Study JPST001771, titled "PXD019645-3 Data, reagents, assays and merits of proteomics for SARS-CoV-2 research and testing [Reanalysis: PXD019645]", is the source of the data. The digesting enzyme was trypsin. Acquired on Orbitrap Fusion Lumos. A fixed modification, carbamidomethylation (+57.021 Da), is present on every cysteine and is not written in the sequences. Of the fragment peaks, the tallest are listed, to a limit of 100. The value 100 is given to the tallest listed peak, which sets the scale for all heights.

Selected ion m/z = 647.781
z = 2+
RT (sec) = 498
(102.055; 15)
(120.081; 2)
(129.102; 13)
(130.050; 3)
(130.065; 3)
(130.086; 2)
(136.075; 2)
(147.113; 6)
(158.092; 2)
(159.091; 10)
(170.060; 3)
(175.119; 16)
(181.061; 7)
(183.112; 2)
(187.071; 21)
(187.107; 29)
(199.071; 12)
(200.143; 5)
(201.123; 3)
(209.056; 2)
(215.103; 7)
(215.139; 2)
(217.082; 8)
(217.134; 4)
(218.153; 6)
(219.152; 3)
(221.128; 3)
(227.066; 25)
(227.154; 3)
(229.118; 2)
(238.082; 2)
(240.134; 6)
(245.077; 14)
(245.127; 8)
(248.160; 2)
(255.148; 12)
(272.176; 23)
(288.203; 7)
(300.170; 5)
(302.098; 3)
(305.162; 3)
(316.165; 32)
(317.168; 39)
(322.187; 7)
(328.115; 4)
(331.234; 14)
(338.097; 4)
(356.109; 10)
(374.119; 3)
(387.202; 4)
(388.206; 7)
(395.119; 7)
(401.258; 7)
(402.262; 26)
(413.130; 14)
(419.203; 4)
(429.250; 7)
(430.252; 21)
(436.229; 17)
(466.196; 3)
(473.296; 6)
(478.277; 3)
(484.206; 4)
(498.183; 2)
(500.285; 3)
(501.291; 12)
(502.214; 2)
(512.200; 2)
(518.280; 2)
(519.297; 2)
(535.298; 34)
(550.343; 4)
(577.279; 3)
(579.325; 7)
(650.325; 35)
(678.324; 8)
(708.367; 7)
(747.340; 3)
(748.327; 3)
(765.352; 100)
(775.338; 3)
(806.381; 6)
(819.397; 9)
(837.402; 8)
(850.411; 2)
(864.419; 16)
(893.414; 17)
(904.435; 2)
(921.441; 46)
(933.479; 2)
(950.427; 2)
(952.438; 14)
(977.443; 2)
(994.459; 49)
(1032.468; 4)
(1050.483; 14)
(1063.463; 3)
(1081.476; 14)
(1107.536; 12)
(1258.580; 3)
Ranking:
1) EDEGVDDVNFR [very high, 99%]
Elemental formula: C53H79N15O23
Theoretical neutral mass: 1293.5473 Da
Share of listed intensity explained: 40%
Bonds covered: 9 of 10
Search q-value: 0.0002
Precursor neutral mass: 1293.547 Da
Assigned peaks:
| m/z | ion |
|---|---|
| 102.06 | a1+ |
| 120.08 | immonium F |
| 158.09 | y1-NH3+ |
| 175.12 | y1+ |
| 217.08 | a2+ |
| 227.07 | b2-H2O+ |
| 245.08 | b2+ |
| 302.10 | internal DEG |
| 305.16 | y2-NH3+ |
| 322.19 | y2+ |
| 356.11 | b3-H2O+ |
| 374.12 | b3+ |
| 413.13 | b4-H2O+ |
| 419.20 | y3-NH3+ |
| 436.23 | y3+ |
| 512.20 | b5-H2O+ |
| 535.30 | y4+ |
| 650.33 | y5+ |
| 747.34 | y6-H2O+ |
| 748.33 | y6-NH3+ |
| 765.35 | y6+ |
| 864.42 | y7+ |
| 921.44 | y8+ |
| 1032.47 | y9-H2O+ |
| 1050.48 | y9+ |